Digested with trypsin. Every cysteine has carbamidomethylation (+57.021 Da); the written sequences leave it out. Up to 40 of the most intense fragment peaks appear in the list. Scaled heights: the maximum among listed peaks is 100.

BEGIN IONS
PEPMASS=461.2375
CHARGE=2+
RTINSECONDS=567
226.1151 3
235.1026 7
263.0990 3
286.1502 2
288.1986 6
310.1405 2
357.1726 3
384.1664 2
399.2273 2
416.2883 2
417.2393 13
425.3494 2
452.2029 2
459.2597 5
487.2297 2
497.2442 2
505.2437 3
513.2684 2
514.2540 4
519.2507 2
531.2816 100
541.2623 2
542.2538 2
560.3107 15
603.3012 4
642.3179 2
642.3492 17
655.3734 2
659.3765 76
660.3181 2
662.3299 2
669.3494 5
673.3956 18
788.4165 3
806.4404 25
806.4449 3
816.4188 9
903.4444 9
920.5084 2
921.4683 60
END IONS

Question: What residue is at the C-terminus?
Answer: Arginine (R).

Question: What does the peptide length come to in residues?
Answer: It contains 7 residues.

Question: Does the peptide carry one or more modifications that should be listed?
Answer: No reportable modification.

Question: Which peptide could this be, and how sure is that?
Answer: DFKNELR [almost certain, 99%]

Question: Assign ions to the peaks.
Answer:
531.2816,y4
659.3765,y5
921.4683,parent
642.3492,y5-17
417.2393,y3
235.1026,a2
288.1986,y2
514.2540,y4-17
806.4449,y6
263.0990,b2
357.1726,NEL internal
519.2507,FKNE internal
487.2297,b4-18
399.2273,y3-18
513.2684,y4-18